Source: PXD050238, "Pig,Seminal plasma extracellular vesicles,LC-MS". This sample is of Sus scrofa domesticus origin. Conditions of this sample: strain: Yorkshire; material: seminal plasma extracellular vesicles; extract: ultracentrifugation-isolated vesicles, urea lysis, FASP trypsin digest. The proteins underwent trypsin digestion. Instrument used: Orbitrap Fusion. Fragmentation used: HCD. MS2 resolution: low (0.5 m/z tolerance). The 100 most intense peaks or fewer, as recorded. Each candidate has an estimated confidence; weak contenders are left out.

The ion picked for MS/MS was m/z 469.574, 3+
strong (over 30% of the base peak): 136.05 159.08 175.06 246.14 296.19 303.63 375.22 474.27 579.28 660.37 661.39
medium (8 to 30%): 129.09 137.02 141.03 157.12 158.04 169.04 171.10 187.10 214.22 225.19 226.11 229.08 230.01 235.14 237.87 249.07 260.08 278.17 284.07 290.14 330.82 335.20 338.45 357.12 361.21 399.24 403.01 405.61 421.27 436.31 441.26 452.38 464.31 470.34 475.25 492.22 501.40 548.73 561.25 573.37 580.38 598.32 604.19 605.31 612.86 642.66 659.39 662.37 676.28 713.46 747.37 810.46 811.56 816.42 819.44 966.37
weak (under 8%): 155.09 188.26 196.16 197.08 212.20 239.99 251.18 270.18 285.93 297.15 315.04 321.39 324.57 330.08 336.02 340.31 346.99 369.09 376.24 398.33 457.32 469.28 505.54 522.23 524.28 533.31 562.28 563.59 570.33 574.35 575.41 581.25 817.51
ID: ASHPADPASVVEAR
ID confidence: high, 99%
Lower-ranked matches: none in contention
Calculated monoisotopic mass: 1405.6950 Da; Matched intensity: 50%; Backbone bonds with an ion: 12 of 13; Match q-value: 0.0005
Peak annotations:
m/z 175.06: y1
m/z 246.14: y2
m/z 375.22: y3
m/z 474.27: y4
m/z 573.37: y5
m/z 660.37: y6
m/z 330.82: y6²⁺
m/z 159.08: b2
m/z 296.19: b3
m/z 197.08: b4²⁺
m/z 464.31: b5
m/z 579.28: b6
m/z 290.14: b6²⁺
m/z 676.28: b7
m/z 747.37: b8
m/z 157.12: y1-H2O
m/z 457.32: y4-NH3
m/z 141.03: b2-H2O
m/z 278.17: b3-H2O
m/z 561.25: b6-H2O
m/z 376.24: y3+i
m/z 475.25: y4+i
m/z 562.28: b6-H2O+i
m/z 574.35: y5+i
m/z 580.38: b6+i
m/z 661.39: y6+i